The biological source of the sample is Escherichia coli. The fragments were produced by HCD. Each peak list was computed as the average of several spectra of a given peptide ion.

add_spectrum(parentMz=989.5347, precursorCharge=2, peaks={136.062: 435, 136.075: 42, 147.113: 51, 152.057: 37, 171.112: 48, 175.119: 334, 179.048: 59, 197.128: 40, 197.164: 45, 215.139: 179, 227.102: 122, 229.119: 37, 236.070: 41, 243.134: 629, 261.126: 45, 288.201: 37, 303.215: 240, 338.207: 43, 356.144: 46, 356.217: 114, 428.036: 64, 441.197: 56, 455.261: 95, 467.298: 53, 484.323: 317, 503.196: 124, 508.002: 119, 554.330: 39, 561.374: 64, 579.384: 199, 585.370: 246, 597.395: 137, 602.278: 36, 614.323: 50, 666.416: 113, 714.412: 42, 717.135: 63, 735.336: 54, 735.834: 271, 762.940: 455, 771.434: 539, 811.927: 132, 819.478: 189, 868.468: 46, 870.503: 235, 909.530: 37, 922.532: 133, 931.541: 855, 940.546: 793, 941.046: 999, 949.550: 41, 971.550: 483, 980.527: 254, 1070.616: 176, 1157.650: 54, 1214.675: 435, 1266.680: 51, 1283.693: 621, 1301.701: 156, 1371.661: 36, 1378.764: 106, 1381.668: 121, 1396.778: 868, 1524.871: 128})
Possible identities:
1. ELIKLS(ph)GSVTVGETPVIR	99%
PTMs: phosphorylation on S6
Intensity explained: 61%
Bond coverage: 13 of 17
Source protein: PTS system glucose-specific EIIA component (crr, P69783)
Location: 149-166
Stretches of unproven order: E1-L2, K4-L5, T14-V16
Ions assigned: 175.119 = y1+, 288.201 = y2+, 585.370 = y5+, 714.412 = y6+, 771.434 = y7+, 870.503 = y8+, 971.550 = y9+, 1070.616 = y10+, 1157.650 = y11+, 1214.675 = y12+, 1381.668 = y13+, 811.927 = y15++, 868.468 = y16++, 243.134 = b2+, 356.217 = b3+, 597.395 = b5+, 1283.693 = y13-H3PO4+, 1524.871 = y15-H3PO4+, 762.940 = y15-H3PO4++, 819.478 = y16-H3PO4++, 338.207 = b3-H2O+, 579.384 = b5-H2O+, 666.416 = b6-H3PO4+, 909.530 = b9-H3PO4+, 215.139 = a2+, 940.546 = p-H3PO4++, 980.527 = p-H2O++, 197.128 = int PV, 941.046 = p-H3PO4++ iso1